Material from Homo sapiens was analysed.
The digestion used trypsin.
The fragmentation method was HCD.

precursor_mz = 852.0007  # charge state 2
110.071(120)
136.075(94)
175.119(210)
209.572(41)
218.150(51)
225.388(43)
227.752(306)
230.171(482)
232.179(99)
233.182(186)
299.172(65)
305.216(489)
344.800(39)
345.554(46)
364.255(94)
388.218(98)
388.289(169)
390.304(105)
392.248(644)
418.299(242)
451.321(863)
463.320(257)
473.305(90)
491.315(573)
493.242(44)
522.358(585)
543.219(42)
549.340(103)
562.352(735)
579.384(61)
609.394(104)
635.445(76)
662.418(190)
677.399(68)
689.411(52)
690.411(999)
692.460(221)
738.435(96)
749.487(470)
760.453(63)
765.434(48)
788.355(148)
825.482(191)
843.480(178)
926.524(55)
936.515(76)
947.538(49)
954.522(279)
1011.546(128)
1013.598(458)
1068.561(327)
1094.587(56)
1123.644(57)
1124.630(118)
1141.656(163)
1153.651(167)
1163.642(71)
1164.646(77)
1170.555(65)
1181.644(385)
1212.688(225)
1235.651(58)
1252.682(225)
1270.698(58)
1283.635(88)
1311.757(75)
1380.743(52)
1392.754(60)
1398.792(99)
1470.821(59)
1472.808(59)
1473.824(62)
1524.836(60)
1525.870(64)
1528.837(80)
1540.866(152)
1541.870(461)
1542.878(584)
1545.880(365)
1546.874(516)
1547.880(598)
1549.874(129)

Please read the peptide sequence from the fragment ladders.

The precursor at m/z 852.0007 with charge 2+ has a neutral mass of 1701.987 Da.

The y series goes from the C-terminus, and its starting value is water plus a proton (19.018):
y1 451.321: +432.303 = K(+304.21)
y2 522.358: +71.037 = A
y3 635.445: +113.087 = L/I
y4 692.460: +57.015 = G
y5 749.487: +57.027 = G
y7 1013.598: +264.111 = a gap that may be T + Y (this step gives no order)
y8 1141.656: +128.058 = Q
y9 1212.688: +71.032 = A
y10 1311.757: +99.069 = V
Last y -> MH+ (whole peptide): 391.24 = S with the terminal +304.21

b series, read from the N-terminus, beginning at a proton (1.007):
b1 392.248: +391.241 = S with the terminal +304.21
b2 491.315: +99.067 = V
b3 562.352: +71.037 = A
b4 690.411: +128.059 = Q
b6 954.522: +264.111 = a gap that may be T + Y (this step gives no order)
b7 1011.546: +57.024 = G
b8 1068.561: +57.015 = G
b9 1181.644: +113.083 = L/I
b10 1252.682: +71.038 = A
Between the last b ion and the whole peptide (MH+ - H2O): 432.30 = K(+304.21)

Reading, N- to C-terminus: (tmtpro)-SVAQ[264.111]GGLAK(tmtpro) (unresolved stretches are given as masses). Each L may be isoleucine.

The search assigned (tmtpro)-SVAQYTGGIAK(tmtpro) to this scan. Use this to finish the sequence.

YT accounts for the 264.111 gap (calc. 264.111).
Calculated mass 1701.991 Da; observed 1701.987 Da.

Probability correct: 99%
Fragment matches:
451.321 → y1
522.358 → y2
635.445 → y3
692.460 → y4
749.487 → y5
1013.598 → y7
1141.656 → y8
1212.688 → y9
1311.757 → y10
392.248 → b1
491.315 → b2
562.352 → b3
690.411 → b4
954.522 → b6
1011.546 → b7
1068.561 → b8
1181.644 → b9
1252.682 → b10
1123.644 → y8-H2O
1124.630 → y8-NH3
473.305 → b2-H2O
936.515 → b6-H2O
1163.642 → b9-H2O
1235.651 → b10-NH3
364.255 → a1
463.320 → a2
662.418 → a4
926.524 → a6
1153.651 → a9
843.480 → precursor-NH3++
299.172 → internal-VAQ
136.075 → Y immonium
305.216 → tag ion
1164.646 → b9-H2O isotope